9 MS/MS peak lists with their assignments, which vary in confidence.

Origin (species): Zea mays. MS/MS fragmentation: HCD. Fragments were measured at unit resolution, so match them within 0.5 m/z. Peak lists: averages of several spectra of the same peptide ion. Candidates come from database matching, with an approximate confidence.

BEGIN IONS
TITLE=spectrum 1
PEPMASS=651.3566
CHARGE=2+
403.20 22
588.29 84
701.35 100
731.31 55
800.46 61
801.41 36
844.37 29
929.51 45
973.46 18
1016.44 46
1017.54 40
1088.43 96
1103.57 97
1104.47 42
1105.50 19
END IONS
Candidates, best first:
1. TPSSEVISVLNR - 0.99
Assignments: 701.35 (y6), 1103.57 (y10), 588.29 (y5), 800.46 (y7), 1016.44 (y9), 929.51 (y8), 1104.47 (y10 M+1)

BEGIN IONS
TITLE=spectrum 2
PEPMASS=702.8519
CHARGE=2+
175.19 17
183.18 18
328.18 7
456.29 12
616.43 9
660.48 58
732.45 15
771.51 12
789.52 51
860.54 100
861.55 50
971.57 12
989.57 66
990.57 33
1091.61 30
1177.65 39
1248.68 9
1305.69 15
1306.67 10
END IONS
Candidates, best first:
1. VGASTEAELEDRK - 0.99
Assignments: 860.54 (y7), 989.57 (y8), 660.48 (y5), 789.52 (y6), 861.55 (y7 M+1), 1177.65 (y10), 990.57 (y8 M+1), 1305.69 (y12), 771.51 (y6-H2O), 971.57 (y8-H2O), 1306.67 (y12 M+1), 616.43 (b7), 1248.68 (y11)

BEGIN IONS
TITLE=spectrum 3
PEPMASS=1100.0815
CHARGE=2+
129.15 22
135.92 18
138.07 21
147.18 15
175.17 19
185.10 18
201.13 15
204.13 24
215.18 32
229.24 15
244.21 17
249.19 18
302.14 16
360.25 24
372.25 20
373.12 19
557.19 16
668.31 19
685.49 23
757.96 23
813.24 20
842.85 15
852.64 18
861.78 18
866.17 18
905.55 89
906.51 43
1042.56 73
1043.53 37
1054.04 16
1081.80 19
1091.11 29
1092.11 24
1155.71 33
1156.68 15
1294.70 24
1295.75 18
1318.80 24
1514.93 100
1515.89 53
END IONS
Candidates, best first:
1. TLVENQPVYIHPSSALFQR - 0.90
Assignments: 1514.93 (y13), 905.55 (y8), 1042.56 (y9), 1515.89 (y13 M+1), 906.51 (y8 M+1), 1043.53 (y9 M+1), 1155.71 (y10), 215.18 (b2), 1091.11 (prec-H2O^2), 1294.70 (b11), 1318.80 (y11), 685.49 (b6), 757.96 (y13^2), 813.24 (y14-H2O^2), 668.31 (b6-NH3), 175.17 (y1), 1295.75 (b11 M+1), 1156.68 (y10 M+1)

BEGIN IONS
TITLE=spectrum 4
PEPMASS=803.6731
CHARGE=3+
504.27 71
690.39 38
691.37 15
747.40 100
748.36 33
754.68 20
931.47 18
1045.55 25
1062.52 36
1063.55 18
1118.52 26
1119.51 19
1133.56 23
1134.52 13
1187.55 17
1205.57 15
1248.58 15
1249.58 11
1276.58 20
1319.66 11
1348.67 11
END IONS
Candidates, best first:
1. SRWEQSNDDSAANNSGGEGGTGGR - 0.90
Assignments: 747.40 (y9), 504.27 (y6), 690.39 (y8), 1062.52 (y12), 748.36 (y9 M+1), 1118.52 (b9), 1045.55 (y12-NH3), 1133.56 (y13), 1276.58 (b11), 1119.51 (b9 M+1), 1063.55 (y12 M+1), 931.47 (y11-NH3), 1187.55 (b10-H2O or y14-NH3), 691.37 (y8 M+1), 1205.57 (b10), 1248.58 (a11), 1134.52 (y13 M+1), 1319.66 (a12)

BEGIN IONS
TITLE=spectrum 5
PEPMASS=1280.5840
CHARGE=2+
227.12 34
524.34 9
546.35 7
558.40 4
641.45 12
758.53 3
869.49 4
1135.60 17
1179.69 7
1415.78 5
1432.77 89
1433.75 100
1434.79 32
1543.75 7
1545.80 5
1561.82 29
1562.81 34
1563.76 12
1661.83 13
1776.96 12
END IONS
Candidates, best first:
1. TSAAPEVEDVEPAEMSLEEIEER - 0.60
Assignments: 1433.75 (y12 M+1), 1432.77 (y12), 1562.81 (y13 M+1), 1561.82 (y13), 1135.60 (y9), 1543.75 (y13-H2O), 546.35 (y4), 1415.78 (y12-NH3)

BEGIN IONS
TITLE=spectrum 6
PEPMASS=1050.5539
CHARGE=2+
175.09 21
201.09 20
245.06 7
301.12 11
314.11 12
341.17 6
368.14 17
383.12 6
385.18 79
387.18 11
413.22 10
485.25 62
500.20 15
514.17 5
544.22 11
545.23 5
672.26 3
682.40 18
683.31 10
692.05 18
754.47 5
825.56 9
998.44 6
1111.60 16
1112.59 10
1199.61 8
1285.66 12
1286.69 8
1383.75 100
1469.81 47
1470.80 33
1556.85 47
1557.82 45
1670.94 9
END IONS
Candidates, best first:
1. VEAMLSSPSSTGEAAVVVPLR - 0.90
Assignments: 385.18 (y3), 1469.81 (y15), 1556.85 (y16), 1557.82 (y16 M+1), 1470.80 (y15 M+1), 175.09 (y1), 201.09 (a2), 682.40 (y6), 692.05 (y14^2), 368.14 (y3-NH3), 1111.60 (y11), 1285.66 (y13), 544.22 (b5), 1112.59 (y11 M+1), 413.22 (b4-H2O), 683.31 (y6 M+1), 1286.69 (y13 M+1)

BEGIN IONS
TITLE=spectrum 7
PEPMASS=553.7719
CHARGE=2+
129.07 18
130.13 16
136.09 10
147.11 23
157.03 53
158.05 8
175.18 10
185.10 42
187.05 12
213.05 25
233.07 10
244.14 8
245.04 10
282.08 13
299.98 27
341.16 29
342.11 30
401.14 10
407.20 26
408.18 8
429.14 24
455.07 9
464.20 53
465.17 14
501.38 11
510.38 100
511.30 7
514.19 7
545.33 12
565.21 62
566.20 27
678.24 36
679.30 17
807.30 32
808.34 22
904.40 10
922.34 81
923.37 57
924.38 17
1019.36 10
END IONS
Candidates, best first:
1. SPDEITGPYK - 0.99
Assignments: 510.38 (y9^2), 922.34 (y8), 565.21 (y5), 923.37 (y8 M+1), 157.03 (a2), 464.20 (y4), 185.10 (b2), 678.24 (y6), 807.30 (y7), 566.20 (y5 M+1), 299.98 (b3), 407.20 (y3), 429.14 (b4), 147.11 (y1), 129.07 (y1-H2O), 679.30 (y6 M+1), 465.17 (y4 M+1), 282.08 (b3-H2O), 501.38 (y9-H2O^2), 1019.36 (y9), 904.40 (y8-H2O), 401.14 (a4), 136.09 (imm. Y), 408.18 (y3 M+1), 514.19 (a5)

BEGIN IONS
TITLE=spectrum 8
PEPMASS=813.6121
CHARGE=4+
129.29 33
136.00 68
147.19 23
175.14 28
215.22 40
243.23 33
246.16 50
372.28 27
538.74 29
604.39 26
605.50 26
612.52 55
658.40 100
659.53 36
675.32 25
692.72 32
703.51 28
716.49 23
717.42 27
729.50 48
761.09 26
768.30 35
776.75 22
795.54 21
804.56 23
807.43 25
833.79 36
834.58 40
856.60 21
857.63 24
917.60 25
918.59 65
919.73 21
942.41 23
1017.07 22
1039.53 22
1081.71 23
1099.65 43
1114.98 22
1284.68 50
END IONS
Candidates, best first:
1. RYM[+15.9949]HLTEEFLSENPSM[+15.9949]C[+57.0215]AYMAPSLDAR - 0.45
2. RYM[+15.9949]HLTEEFLSENPSMC[+57.0215]AYM[+15.9949]APSLDAR - 0.45
Assignments, assuming the first: 658.40 (y6), 136.00 (imm. Y), 612.52 (b9^2), 246.16 (y2), 729.50 (y7), 659.53 (y6 M+1), 833.79 (b13^2), 129.29 (a1), 538.74 (b8^2), 175.14 (y1), 703.51 (b11-H2O^2), 717.42 (b5), 604.39 (b4), 1114.98 (b18^2)

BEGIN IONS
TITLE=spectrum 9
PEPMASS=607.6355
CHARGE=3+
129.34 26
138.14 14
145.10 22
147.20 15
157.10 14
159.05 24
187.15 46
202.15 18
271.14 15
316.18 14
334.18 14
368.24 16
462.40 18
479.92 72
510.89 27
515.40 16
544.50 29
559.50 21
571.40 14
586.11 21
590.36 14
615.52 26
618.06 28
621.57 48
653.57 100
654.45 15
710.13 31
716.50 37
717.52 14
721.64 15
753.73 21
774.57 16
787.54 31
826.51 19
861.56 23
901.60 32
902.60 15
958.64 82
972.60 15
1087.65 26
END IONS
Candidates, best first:
1. SGGNSIAM[+15.9949]DANATAQLRK - 0.99
Assignments: 653.57 (y12^2), 716.50 (y6), 901.60 (y8), 710.13 (y13^2), 787.54 (y7), 544.50 (y4 or y10^2), 618.06 (y11^2), 1087.65 (y10), 615.52 (y5), 145.10 (b2), 753.73 (y14^2), 202.15 (b3), 972.60 (y9), 902.60 (y8 M+1), 147.20 (y1), 316.18 (b4), 717.52 (y6 M+1)